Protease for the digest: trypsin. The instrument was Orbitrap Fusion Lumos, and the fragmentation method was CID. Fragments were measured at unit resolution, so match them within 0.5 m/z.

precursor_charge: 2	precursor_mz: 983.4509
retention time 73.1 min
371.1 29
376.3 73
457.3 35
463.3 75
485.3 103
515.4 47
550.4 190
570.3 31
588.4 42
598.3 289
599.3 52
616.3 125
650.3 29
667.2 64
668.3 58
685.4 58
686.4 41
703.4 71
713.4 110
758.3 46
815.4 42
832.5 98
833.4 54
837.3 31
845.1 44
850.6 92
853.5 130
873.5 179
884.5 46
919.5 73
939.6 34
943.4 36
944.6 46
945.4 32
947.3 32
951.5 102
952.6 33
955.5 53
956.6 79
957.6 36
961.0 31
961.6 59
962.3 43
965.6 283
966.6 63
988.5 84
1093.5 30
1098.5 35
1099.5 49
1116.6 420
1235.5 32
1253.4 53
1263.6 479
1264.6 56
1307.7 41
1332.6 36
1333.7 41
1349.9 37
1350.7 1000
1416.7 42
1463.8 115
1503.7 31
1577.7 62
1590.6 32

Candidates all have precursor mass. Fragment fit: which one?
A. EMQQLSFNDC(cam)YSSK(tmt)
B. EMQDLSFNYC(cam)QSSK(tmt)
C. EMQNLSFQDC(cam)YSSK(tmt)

Candidate C. Number of matched b and y ions: 14 for A, 10 for B and 20 for C.

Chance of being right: 99%
Fragment ions:
371.1 → b3-H2O+
376.3 → y1+
463.3 → y2+
485.3 → b4-H2O+
550.4 → y3+
588.4 → a5+
598.3 → b5-H2O+
616.3 → b5+
685.4 → b6-H2O+
703.4 → b6+
713.4 → y4+
832.5 → b7-H2O+
850.6 → b7+
853.5 → y12++
873.5 → y5+
961.6 → b8-NH3+
988.5 → y6+
1093.5 → b9+
1098.5 → y7-H2O+
1099.5 → y7-NH3+
1116.6 → y7+
1235.5 → b10-H2O+
1253.4 → b10+
1263.6 → y8+
1264.6 → y8+ isotope
1332.6 → y9-H2O+
1333.7 → y9-NH3+
1350.7 → y9+
1416.7 → b11+
1463.8 → y10+
1503.7 → b12+
1577.7 → y11+
1590.6 → b13+